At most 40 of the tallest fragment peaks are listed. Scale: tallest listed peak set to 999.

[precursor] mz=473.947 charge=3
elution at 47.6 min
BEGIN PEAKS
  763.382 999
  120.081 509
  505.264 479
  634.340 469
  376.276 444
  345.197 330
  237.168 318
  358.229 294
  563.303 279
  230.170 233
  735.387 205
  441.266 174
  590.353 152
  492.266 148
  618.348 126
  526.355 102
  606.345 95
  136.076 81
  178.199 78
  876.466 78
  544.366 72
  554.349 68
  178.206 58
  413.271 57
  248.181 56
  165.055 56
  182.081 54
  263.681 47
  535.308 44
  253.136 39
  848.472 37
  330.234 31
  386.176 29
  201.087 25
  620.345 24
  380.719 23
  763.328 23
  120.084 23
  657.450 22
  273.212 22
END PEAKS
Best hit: (+229.16)-N(+0.98)FAAELAPK(+229.16)
Probability correct: 99%
Mods: a TMT 6/10/11-plex tag on the N-terminus, deamidation on N1 and a TMT 6/10/11-plex tag on K9; Formula: C60[13C]8H108N12[15N]2O18; Share of listed intensity explained: 69%; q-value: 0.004; Protein match: Dehydrogenase/reductase SDR family member 4 (Dhrs4, Q99LB2); Observed mass: 1418.819 Da
Assigned peaks:
BEGIN PEAKS
  763.382 999 b5
  120.081 509 imm F
  505.264 479 none
  634.340 469 b4
  376.276 444 y1
  345.197 330 b1
  237.168 318 y2(2+)
  358.229 294 none
  563.303 279 b3
  230.170 233 cleaved tag
  735.387 205 a5
  441.266 174 none
  590.353 152 none
  492.266 148 b2
  618.348 126 none
  526.355 102 y3-H2O
  606.345 95 a4
  136.076 81 none
  178.199 78 none
  876.466 78 b6
  544.366 72 y3
  554.349 68 none
  178.206 58 none
  413.271 57 none
  248.181 56 none
  165.055 56 none
  182.081 54 none
  263.681 47 none
  535.308 44 a3
  253.136 39 none
  848.472 37 a6
  330.234 31 none
  386.176 29 none
  201.087 25 int AE
  620.345 24 none
  380.719 23 none
  763.328 23 none
  120.084 23 none
  657.450 22 y4
  273.212 22 none
END PEAKS

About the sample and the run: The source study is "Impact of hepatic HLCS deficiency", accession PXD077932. Organism: Mus musculus. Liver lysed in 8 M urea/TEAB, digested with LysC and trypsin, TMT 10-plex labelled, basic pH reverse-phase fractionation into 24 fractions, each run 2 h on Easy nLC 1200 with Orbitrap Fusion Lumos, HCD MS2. Experimental condition: run type: fraction series; material: liver; genotype: Hlcs floxed; time: 24 h fasted; tmt mix: eGFP-injected control and iCre-injected Hlcs liver knockout; fraction: 2. Enzyme used for proteolysis: trypsin. Instrument = Orbitrap Fusion Lumos; fragmentation = HCD.